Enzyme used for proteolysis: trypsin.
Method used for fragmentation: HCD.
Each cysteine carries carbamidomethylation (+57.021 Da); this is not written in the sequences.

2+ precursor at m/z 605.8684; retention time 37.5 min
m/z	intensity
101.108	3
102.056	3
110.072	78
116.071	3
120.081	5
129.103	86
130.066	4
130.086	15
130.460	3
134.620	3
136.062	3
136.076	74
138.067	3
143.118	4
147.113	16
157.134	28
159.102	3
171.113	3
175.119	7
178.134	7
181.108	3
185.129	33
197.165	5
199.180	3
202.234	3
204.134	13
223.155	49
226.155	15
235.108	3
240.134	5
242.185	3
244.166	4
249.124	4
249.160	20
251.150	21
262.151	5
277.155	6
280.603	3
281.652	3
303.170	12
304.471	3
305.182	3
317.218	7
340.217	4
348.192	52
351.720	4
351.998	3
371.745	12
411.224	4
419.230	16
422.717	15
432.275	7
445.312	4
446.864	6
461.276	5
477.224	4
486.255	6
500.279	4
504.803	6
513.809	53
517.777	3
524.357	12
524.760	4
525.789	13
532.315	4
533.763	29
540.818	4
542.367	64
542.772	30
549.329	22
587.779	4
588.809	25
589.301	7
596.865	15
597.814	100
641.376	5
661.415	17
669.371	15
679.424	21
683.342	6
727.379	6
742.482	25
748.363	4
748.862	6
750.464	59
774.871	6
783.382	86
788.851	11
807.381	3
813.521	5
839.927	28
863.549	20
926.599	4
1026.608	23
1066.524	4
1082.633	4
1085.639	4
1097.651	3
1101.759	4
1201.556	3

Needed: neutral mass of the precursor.
1209.722 Da; that is (m/z − 1.00728) times 2.

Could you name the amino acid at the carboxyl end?
Lysine, i.e. K.

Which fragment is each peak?
147.113 → y1
204.134 → y2
317.218 → y3
445.312 → y4
542.367 → y5
679.424 → y6
340.217 → y6++
750.464 → y7
863.549 → y8
432.275 → y8++
1026.608 → y9
513.809 → y9++
1097.651 → y10
549.329 → y10++
185.129 → b2
348.192 → b3
461.276 → b4
532.315 → b5
669.371 → b6
129.103 → y1-H2O
130.086 → y1-NH3
540.818 → y10-NH3++
157.134 → a2
641.376 → a6
596.865 → precursor-H2O++
143.118 → int(LG-CO)
171.113 → int(LG)
226.155 → int(PK)
235.108 → int(AY)
242.185 → int(KL)
249.160 → int(YI-CO)
277.155 → int(YI)
419.230 → int(AYIA)
101.108 → imm K
110.072 → imm H
136.076 → imm Y

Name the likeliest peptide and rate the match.
LAYIAHPKLGK
Assignment confidence: 99%